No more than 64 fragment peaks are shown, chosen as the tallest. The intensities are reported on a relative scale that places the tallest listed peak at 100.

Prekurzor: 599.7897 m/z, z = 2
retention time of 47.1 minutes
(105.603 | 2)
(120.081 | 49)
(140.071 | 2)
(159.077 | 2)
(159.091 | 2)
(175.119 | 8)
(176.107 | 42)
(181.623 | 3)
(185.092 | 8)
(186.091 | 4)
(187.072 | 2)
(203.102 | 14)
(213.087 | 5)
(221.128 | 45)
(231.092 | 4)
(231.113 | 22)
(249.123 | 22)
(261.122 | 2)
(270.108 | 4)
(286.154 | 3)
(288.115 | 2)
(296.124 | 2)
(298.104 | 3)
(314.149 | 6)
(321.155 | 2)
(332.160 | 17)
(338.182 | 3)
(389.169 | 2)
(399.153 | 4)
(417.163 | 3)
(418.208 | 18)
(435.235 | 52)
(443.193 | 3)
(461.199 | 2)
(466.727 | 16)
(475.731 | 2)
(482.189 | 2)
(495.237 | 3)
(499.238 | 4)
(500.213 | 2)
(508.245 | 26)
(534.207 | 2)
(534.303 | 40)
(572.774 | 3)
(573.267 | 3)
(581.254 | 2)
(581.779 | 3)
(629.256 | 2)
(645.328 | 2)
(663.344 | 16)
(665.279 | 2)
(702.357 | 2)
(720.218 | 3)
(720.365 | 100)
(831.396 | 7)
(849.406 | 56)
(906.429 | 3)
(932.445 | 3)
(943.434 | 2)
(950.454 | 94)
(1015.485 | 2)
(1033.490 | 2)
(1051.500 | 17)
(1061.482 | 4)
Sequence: FTTEGEVPYR 0.99
Share of listed intensity explained: 80%
Bonds covered: 9 of 9
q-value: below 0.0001
Precursor neutral mass: 1197.565 Da
Stretches of unproven order: none
What each peak is:
(105.603 | 2) = unknown
(120.081 | 49) = immonium F
(140.071 | 2) = unknown
(159.077 | 2) = EG-CO internal
(159.091 | 2) = unknown
(175.119 | 8) = y1
(176.107 | 42) = unknown
(181.623 | 3) = unknown
(185.092 | 8) = TT-H2O internal
(186.091 | 4) = unknown
(187.072 | 2) = EG internal
(203.102 | 14) = TT internal
(213.087 | 5) = unknown
(221.128 | 45) = a2
(231.092 | 4) = unknown
(231.113 | 22) = b2-H2O
(249.123 | 22) = b2
(261.122 | 2) = PY internal
(270.108 | 4) = unknown
(286.154 | 3) = unknown
(288.115 | 2) = unknown
(296.124 | 2) = unknown
(298.104 | 3) = unknown
(314.149 | 6) = unknown
(321.155 | 2) = y2-NH3
(332.160 | 17) = b3-H2O
(338.182 | 3) = y2
(389.169 | 2) = TTEG internal
(399.153 | 4) = unknown
(417.163 | 3) = TEGE internal
(418.208 | 18) = y3-NH3
(435.235 | 52) = y3
(443.193 | 3) = unknown
(461.199 | 2) = b4-H2O
(466.727 | 16) = y8-H2O^2
(475.731 | 2) = y8^2
(482.189 | 2) = unknown
(495.237 | 3) = unknown
(499.238 | 4) = unknown
(500.213 | 2) = unknown
(508.245 | 26) = unknown
(534.207 | 2) = unknown
(534.303 | 40) = y4
(572.774 | 3) = unknown
(573.267 | 3) = unknown
(581.254 | 2) = unknown
(581.779 | 3) = unknown
(629.256 | 2) = unknown
(645.328 | 2) = y5-H2O
(663.344 | 16) = y5
(665.279 | 2) = b6
(702.357 | 2) = y6-H2O
(720.218 | 3) = unknown
(720.365 | 100) = y6
(831.396 | 7) = y7-H2O
(849.406 | 56) = y7
(906.429 | 3) = unknown
(932.445 | 3) = y8-H2O
(943.434 | 2) = unknown
(950.454 | 94) = y8
(1015.485 | 2) = unknown
(1033.490 | 2) = y9-H2O
(1051.500 | 17) = y9
(1061.482 | 4) = unknown

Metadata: Source species: Arabidopsis thaliana. Conditions of this sample: genotype: DCS1 overexpression (YFP tag); treatment: immunoprecipitation bait DCS1 (YFP tag). Cleavage enzyme: trypsin. Tandem mass spectra were obtained on Orbitrap Fusion by means of HCD fragmentation.